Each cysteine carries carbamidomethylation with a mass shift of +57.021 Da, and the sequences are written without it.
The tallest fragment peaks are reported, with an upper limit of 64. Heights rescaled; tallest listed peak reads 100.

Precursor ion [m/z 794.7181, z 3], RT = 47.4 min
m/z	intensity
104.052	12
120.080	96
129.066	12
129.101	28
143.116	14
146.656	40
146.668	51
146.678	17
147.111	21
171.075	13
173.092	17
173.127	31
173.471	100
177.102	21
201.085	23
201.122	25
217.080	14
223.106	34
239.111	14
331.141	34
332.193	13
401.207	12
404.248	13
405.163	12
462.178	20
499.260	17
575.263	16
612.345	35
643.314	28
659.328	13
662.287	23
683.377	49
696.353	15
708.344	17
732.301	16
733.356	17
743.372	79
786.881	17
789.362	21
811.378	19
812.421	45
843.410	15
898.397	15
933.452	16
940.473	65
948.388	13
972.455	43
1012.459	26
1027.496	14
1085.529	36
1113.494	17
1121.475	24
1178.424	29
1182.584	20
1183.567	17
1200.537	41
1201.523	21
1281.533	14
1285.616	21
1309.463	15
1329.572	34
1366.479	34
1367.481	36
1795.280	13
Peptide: RVNEIAEQLESTNSDYEKEK, 99%
Modified residues: none
Molecular formula: C99H160N28O40
Calculated mass: 2381.1347 Da
Precursor error: -0.9 ppm
Explained intensity: 35%
Measured neutral mass: 2381.132 Da
Residues whose order the peaks leave open: R1-E4, Y16-E17, K18-E19
Fragment annotation:
- b2-NH3++, 120.080
- y1-H2O, 129.101
- y1, 147.111
- b3-NH3++, 177.102
- y3, 404.248
- b4, 499.260
- b5, 612.345
- b6, 683.377
- y5, 696.353
- y6, 811.378
- b7, 812.421
- y7, 898.397
- y16-H2O++, 933.452
- b8, 940.473
- y8, 1012.459
- y9, 1113.494
- b10, 1182.584
- y10, 1200.537
- y11, 1329.572

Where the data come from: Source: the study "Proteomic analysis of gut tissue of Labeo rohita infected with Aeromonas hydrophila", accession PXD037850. Taxon: Labeo rohita. The sample: material: intestine tissue; treatment: vehicle (PBS injection); time: 48 hours post infection. The protease used was trypsin. Acquisition: HCD on Orbitrap Fusion.